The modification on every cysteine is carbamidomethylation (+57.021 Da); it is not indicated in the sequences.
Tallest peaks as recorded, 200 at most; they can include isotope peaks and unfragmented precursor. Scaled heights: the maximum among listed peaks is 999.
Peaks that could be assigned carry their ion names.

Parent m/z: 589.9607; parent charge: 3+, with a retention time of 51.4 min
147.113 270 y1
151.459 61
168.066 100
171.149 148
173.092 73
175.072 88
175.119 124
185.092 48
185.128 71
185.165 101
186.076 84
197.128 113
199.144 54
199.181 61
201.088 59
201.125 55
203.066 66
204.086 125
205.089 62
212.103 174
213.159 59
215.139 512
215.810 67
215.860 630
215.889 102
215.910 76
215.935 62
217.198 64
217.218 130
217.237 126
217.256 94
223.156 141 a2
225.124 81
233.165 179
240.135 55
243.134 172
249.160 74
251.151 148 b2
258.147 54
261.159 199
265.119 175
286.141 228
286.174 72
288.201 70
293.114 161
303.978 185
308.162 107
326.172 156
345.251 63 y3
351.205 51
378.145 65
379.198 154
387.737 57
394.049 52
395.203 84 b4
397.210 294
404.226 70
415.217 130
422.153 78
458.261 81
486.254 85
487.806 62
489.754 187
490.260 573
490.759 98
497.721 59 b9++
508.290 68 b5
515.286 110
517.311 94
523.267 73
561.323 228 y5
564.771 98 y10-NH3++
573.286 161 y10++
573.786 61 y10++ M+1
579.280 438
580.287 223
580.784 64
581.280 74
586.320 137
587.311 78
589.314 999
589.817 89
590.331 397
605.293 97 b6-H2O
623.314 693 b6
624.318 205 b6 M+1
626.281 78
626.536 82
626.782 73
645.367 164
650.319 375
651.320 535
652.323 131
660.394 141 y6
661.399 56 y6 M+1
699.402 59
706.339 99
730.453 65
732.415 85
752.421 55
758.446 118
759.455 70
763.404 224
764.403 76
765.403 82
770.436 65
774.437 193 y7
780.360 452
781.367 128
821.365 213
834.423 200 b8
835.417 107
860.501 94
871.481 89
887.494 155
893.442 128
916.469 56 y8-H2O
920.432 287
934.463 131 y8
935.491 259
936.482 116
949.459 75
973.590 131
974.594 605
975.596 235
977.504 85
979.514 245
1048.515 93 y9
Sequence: HIGSIDPNCNVSEVVK
Est. probability: 99%
Elemental formula: C74H122N22O26S; Calculated monoisotopic mass: 1766.8621 Da; Cleavages seen: 11 of 15; Source protein: Protein-serine/threonine kinase (PDK2, Q29RH8); Precursor neutral mass: 1766.860 Da
Probably mixed in: YEELQITAGR (2+), giving y1 = 175.119 | b2 = 293.114 | y4 = 404.226 | b3 = 422.153 | y5 = 517.311 | y6 = 645.367 | y8 = 887.494

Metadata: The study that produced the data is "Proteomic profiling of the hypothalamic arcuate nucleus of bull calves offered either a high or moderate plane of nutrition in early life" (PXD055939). The sample is from Bos taurus. Recorded for this sample: material: hypothalamic arcuate nucleus. Enzymatic digestion was performed using trypsin. The measurements used Q Exactive HF as the mass spectrometer and HCD for fragmentation.